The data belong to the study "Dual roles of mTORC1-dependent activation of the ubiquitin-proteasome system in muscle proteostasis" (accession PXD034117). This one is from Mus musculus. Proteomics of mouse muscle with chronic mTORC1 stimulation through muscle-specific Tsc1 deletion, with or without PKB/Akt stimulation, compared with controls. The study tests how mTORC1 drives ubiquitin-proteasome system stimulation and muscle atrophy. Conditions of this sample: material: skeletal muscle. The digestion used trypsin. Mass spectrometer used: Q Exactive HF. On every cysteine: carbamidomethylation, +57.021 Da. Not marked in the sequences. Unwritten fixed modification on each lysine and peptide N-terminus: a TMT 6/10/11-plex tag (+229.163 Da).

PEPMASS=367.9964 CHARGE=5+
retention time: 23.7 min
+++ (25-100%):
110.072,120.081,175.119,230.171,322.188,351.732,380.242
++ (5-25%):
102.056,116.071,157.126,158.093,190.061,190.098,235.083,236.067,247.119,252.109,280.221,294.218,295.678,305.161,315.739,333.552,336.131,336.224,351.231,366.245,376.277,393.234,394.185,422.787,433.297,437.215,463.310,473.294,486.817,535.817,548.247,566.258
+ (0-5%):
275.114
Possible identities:
1. KNGLM[+15.9949]DHEDFR [0.99]
Mods: oxidation on M5
Formula: C73[13C]8H128N20[15N]2O24S
Calculated monoisotopic mass: 1834.9402 Da
Mass error: +3.0 ppm
Protein match: Alpha-actinin-2 (Actn2, Q9JI91)
Assigned peaks:
  175.12 y1
  322.19 y2
  437.22 y3
  566.26 y4
  294.22 b1++
  158.09 y1-NH3
  305.16 y2-NH3
  548.25 y4-H2O
  102.06 immonium E
  110.07 immonium H
  120.08 immonium F
  230.17 whole tag